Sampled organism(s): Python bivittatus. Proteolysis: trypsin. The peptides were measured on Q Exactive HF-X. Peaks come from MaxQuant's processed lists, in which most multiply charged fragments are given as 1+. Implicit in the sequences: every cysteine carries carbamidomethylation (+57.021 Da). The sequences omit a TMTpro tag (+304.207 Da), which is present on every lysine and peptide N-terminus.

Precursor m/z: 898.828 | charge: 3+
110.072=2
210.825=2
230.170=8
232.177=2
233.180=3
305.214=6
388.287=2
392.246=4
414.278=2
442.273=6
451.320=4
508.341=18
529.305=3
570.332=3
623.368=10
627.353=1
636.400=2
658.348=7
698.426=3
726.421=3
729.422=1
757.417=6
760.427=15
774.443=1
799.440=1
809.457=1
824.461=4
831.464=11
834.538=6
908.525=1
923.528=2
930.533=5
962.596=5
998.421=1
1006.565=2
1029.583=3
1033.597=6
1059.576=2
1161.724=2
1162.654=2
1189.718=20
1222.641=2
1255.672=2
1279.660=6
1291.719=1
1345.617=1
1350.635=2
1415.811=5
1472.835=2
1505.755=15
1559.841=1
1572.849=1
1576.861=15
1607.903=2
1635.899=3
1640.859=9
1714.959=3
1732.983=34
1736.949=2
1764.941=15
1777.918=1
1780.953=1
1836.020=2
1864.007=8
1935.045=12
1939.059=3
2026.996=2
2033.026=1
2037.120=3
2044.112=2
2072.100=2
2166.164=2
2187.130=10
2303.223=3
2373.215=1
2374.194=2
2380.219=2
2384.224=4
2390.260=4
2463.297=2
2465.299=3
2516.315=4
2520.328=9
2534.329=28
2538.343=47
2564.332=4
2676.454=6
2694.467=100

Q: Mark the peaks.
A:
y1 451.320
y2 508.341
y3 623.368
y4 760.427
y5 831.464
y6 930.533
y7 1059.576
y8 1222.641
y9 1279.660
y11 1505.755
y13 2037.120
y14 2166.164
y15 2303.223
b1 392.246
b2 529.305
b3 658.348
b4 757.417
b5 1189.718
b7 1415.811
b8 1472.835
b9 1635.899
b10 1764.941
b11 1864.007
b12 1935.045
b13 2072.100
b14 2187.130
a4 729.422
a5 1161.724
a9 1607.903
a10 1736.949
a11 1836.020
a13 2044.112
parent 2694.467
H immonium 110.072
cleaved tag 305.214

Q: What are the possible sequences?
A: SHEVKPEGYEVAHDGK
Estimated probability: 0.99

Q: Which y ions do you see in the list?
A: y1, y2, y3, y4, y5, y6, y7, y8, y9, y11, y13, y14 and y15.

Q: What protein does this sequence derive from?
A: Serine/threonine-protein phosphatase (LOC103054252, A0A9F2W8Y8), residues 417 to 432.